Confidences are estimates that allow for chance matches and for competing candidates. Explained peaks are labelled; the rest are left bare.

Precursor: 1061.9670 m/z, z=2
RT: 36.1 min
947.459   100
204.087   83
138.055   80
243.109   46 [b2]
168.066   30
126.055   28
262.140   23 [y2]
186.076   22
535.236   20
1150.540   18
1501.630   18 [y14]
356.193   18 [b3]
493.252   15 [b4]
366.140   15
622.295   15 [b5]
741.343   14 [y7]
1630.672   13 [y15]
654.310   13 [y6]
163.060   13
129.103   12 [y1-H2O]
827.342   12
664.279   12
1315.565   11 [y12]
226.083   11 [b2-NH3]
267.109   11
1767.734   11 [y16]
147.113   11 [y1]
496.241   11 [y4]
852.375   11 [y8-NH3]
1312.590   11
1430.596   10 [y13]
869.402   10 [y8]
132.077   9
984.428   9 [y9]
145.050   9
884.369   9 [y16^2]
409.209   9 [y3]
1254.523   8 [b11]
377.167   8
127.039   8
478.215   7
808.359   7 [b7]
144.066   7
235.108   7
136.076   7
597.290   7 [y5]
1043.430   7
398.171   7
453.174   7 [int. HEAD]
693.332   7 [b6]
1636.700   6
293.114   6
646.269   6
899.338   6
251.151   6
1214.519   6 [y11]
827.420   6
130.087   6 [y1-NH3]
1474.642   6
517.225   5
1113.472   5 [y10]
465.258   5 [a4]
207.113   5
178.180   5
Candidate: NQIHEADTTEDQSGTSFDK (confidence 0.99)
Mods: none; Mass error: +5.1 ppm; Matched intensity: 38%; Backbone bonds with an ion: 17 of 18; Cleavage: one end was not made by the enzyme; Stretches of unproven order: N1-Q2

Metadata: The sample: organism: Mus musculus; material: brain; treatment: sialidase. Protease used: trypsin. Acquisition details: instrument Orbitrap Fusion Lumos, fragmentation HCD.